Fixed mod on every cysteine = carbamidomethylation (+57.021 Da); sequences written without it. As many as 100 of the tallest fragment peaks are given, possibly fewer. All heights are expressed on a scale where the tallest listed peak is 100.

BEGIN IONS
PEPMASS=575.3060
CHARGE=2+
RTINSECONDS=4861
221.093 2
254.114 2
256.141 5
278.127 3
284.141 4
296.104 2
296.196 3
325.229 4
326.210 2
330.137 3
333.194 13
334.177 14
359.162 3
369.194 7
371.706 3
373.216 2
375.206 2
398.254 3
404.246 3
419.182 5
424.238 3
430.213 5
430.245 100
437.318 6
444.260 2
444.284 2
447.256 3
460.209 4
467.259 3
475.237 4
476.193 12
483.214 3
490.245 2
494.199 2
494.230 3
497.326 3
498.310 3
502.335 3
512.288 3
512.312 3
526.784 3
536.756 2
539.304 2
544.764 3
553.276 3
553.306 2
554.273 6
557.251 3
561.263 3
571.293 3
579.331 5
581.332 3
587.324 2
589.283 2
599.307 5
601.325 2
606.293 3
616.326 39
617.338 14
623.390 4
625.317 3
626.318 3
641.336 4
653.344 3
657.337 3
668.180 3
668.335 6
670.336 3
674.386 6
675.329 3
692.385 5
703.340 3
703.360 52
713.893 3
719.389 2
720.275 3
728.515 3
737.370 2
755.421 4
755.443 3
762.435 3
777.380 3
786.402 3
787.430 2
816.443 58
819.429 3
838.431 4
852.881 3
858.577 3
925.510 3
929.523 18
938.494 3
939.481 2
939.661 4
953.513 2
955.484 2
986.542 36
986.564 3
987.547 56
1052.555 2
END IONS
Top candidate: YGLLSWPWK
Reliability: very strong, 99%
Explained intensity: 50% | Backbone bonds with an ion: 7 of 8 | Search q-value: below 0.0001 | Precursor neutral mass: 1148.597 Da
Annotated peaks: 333.194 (y2 +WK) | 430.245 (y3 +P) | 616.326 (y4 +W) | 703.360 (y5 +S) | 816.443 (y6 +L) | 929.523 (y7 +L) | 986.542 (y8 +G) | 221.093 (b2 +YG) | 334.177 (b3 +L) | 447.256 (b4 +L) | 599.307 (y4-NH3) | 284.141 (int(WP)) | 557.251 (int(SWPW))

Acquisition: The sample was obtained from Adineta vaga. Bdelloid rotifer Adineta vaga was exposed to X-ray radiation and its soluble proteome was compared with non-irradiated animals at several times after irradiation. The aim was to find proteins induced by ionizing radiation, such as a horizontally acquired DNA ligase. The sample: material: whole animal soluble protein extract. The digest was prepared with trypsin. Data acquired on timsTOF Pro.